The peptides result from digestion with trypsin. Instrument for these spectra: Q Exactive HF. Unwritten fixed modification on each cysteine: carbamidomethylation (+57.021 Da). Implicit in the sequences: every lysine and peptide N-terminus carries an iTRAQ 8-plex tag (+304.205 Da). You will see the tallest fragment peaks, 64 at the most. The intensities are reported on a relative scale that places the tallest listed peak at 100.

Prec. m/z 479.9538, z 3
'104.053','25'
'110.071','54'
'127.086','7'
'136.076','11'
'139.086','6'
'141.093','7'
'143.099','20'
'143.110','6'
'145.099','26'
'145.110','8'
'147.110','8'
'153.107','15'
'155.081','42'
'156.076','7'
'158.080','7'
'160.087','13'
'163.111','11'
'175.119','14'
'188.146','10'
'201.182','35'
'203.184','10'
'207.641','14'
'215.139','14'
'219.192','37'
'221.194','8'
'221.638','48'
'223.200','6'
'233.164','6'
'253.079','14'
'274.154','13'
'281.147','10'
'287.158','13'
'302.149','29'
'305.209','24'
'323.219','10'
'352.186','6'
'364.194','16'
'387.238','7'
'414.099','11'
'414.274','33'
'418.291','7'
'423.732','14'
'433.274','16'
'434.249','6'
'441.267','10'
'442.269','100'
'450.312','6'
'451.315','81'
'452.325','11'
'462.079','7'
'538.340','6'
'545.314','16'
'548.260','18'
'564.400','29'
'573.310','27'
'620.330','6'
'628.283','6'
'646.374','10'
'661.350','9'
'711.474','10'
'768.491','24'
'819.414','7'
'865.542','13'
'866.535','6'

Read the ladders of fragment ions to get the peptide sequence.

The precursor appears at m/z 479.9538 with charge 3+; its neutral mass is 1436.840 Da.

The y ions, taken from the C-terminus, build up from water plus a proton (19.018):
y1 451.315: +432.297 = K(+304.21)
y2 564.400: +113.085 = L/I
y3 711.474: +147.074 = F
y4 768.491: +57.017 = G
y5 865.542: +97.051 = P
The last y ion falls 572.30 short of MH+, which corresponds to a gap, perhaps H + M, after taking off the terminal +304.21

b fragments, read from the N-terminus, starting with one proton (1.007):
b1 442.269: +441.262 = H with the terminal +304.21
b2 573.310: +131.041 = M

The match is the peptide HMPGFLK. Its calculated mass is 1436.842 Da. Caveat: nothing in these steps tells L from I.

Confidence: high, 99%
Matched peaks: 104.053: imm. M | 110.071: imm. H | 127.086: int(PG-CO) | 155.081: int(PG) | 221.638: b1++ | 287.158: b2++ | 302.149: int(PGF) | 305.209: cleaved tag | 364.194: b4++ | 414.274: a1 | 433.274: y5++ | 442.269: b1 | 451.315: y1 | 545.314: a2 | 564.400: y2 | 573.310: b2 | 711.474: y3 | 768.491: y4 | 865.542: y5